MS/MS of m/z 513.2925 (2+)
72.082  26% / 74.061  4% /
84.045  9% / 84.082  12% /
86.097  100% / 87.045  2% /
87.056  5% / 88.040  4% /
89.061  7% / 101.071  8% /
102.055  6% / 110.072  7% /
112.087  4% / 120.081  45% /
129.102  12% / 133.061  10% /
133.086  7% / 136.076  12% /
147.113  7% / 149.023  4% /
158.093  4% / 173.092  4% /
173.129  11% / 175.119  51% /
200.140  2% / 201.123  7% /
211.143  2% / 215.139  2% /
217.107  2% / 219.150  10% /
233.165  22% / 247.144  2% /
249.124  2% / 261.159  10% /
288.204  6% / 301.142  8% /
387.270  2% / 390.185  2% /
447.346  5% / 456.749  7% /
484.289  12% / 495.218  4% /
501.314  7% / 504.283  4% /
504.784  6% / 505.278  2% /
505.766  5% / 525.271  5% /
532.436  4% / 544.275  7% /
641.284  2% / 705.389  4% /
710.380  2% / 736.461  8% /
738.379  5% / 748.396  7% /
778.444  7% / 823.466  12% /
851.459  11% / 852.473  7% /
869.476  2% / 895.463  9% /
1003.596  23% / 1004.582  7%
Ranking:
- IFLENVIR with a sodium ion in place of a proton (+21.982 Da) (unlocalised)	0.90
Precursor neutral mass: 1024.570 Da
Peak identities: 175.119 -> y1; 288.204 -> y2; 387.270 -> y3; 501.314 -> y4; 456.749 -> y7++; 261.159 -> b2; 525.271 -> b4; 738.379 -> b6; 851.459 -> b7; 158.093 -> y1-NH3; 484.289 -> y4-NH3; 748.396 -> y6-NH3; 895.463 -> y7-NH3; 233.165 -> a2; 710.380 -> a6; 823.466 -> a7; 504.283 -> precursor-H2O++; 504.784 -> precursor-NH3++; 72.082 -> Imm-V; 86.097 -> Imm-L/I; 87.056 -> Imm-N; 112.087 -> Imm-R-NH3; 120.081 -> Imm-F

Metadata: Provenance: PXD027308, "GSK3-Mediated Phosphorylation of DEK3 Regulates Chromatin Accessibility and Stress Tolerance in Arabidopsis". Derived from Arabidopsis thaliana. Conditions of this sample: material: seedling nuclei; time: 10 days old; genotype: DEK3-GFP wild type; treatment: GFP immunoprecipitation; extract: anti-GFP pull-down of cross-linked nuclear extract. Proteins were subjected to digestion with trypsin. Setup: Q Exactive, HCD.